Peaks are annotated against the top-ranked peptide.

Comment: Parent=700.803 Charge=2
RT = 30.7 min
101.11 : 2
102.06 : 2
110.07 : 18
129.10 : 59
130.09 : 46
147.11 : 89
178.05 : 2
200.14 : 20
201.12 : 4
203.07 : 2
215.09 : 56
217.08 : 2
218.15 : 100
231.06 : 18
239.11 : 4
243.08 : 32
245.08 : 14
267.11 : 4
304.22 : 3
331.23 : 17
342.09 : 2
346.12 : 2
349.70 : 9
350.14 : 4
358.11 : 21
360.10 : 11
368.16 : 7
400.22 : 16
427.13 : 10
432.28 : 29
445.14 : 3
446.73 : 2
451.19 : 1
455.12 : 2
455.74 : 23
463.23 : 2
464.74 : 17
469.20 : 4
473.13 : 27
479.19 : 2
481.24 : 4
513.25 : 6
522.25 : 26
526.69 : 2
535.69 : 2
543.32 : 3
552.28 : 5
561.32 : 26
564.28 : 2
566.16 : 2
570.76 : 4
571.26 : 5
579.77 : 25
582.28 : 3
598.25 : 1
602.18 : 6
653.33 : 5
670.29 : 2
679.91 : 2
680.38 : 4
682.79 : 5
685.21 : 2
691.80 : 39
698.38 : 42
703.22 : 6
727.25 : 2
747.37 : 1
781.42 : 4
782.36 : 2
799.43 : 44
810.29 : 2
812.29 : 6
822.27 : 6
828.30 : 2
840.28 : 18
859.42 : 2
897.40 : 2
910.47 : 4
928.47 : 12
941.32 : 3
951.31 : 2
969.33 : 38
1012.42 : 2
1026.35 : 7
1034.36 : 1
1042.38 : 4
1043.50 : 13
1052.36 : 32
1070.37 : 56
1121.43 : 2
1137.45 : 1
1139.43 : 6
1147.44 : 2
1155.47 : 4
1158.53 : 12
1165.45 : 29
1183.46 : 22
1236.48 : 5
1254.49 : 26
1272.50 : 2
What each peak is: y1 (147.11); y2 (218.15); y3 (331.23); y4 (432.28); y5 (561.32); y6 (698.38); y6^2 (349.70); y7 (799.43); y7^2 (400.22); y8 (928.47); y8^2 (464.74); y9 (1043.50); y9^2 (522.25); y10 (1158.53); y10^2 (579.77); b2 (243.08); b3 (358.11); b4 (473.13); b5 (602.18); b6 (703.22); b7 (840.28); b8 (969.33); b9 (1070.37); b9^2 (535.69); b10 (1183.46); b11 (1254.49); y1-H2O (129.10); y1-NH3 (130.09); y2-H2O (200.14); y2-NH3 (201.12); y5-H2O (543.32); y6-H2O (680.38); y7-H2O (781.42); y8-H2O (910.47); y8-H2O^2 (455.74); y9-H2O^2 (513.25); y10-H2O^2 (570.76); b4-H2O (455.12); b6-H2O (685.21); b7-H2O (822.27); b8-H2O (951.31); b9-H2O (1052.36); b9-H2O^2 (526.69); b10-H2O (1165.45); b11-H2O (1236.48); a2 (215.09); a4 (445.14); a7 (812.29); a9 (1042.38); a10 (1155.47); precursor-H2O^2 (691.80); internal-DD-CO (203.07); internal-DE-CO (217.08); internal-DD (231.06); internal-TH (239.11); internal-DE (245.08); internal-HE (267.11); internal-DDE-H2O (342.09); internal-DET (346.12); internal-ETH-H2O (350.14); internal-DDE (360.10); internal-ETH (368.16); internal-THET (469.20); internal-HETI (481.24); imm K (101.11); imm E (102.06); imm H (110.07); y10-H2O^2 M+1 (571.26)
Peptide matches:
* C[Pyro-carbamidomethyl]VDDETHETIAK (75%)
Neutral mass: 1399.591 Da

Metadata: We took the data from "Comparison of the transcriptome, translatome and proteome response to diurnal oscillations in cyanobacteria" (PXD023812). Sample from Synechocystis sp. PCC 6803 substr. GT-I. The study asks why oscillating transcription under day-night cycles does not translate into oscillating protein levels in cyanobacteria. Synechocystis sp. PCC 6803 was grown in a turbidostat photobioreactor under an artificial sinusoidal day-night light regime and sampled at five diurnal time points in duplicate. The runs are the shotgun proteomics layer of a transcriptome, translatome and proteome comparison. Experimental condition: strain: PCC 6803 substrain GT-I; material: cells; medium: BG-11; setting: turbidostat photobioreactor, artificial day-night light regime, 7% CO2. Protein digestion was performed with trypsin. Instrument: Q Exactive HF; fragmentation: HCD.